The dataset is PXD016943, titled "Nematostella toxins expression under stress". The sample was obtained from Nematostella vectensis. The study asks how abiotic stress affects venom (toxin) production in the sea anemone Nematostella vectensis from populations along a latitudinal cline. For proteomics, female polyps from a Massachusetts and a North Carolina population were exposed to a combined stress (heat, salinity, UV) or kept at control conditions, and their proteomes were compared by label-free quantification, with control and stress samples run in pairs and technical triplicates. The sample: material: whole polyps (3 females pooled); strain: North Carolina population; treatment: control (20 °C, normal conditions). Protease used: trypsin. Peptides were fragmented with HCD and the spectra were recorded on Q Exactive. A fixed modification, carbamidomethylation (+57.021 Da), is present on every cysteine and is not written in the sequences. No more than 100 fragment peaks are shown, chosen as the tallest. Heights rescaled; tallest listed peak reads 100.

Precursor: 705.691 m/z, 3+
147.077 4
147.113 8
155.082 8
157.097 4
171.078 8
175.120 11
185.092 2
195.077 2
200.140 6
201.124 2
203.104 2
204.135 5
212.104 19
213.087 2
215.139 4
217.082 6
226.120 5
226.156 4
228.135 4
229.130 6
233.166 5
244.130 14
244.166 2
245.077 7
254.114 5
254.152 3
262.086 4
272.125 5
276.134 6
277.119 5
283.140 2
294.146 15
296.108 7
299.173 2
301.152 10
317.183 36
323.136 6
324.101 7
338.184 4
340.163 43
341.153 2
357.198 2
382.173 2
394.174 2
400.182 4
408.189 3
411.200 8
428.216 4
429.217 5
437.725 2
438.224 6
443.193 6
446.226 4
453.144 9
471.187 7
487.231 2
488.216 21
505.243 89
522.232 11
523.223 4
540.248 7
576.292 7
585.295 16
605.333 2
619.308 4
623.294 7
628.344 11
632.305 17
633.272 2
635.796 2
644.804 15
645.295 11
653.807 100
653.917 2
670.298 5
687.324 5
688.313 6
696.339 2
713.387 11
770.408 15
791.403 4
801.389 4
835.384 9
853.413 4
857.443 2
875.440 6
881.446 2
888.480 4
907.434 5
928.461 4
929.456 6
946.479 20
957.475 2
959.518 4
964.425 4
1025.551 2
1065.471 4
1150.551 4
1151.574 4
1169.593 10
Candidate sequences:
  GPVGPQGPQGAP[+15.9949]GTQGP[+15.9949]P[+15.9949]GLP[+15.9949]GK: 0.35
Observed mass: 2114.051 Da
Marked peaks: y1 147.11, b2 155.08, y2 204.14, a3 226.16, int P[+15.9949]GT-H2O 254.11, b3 254.15, int P[+15.9949]GT 272.13, int GPQ 283.14, y3-H2O 299.17, y3 317.18, int GPQG 340.16, y7^2 357.20, int P[+15.9949]GTQ 400.18, int QGPQ 411.20, y12-H2O^2 576.29, y12^2 585.30, y7 713.39, y8 770.41, b9-NH3 801.39, b10 875.44, y9-NH3 881.45, b11-H2O 928.46, b11-NH3 929.46, b11 946.48, y12-H2O 1151.57, y12 1169.59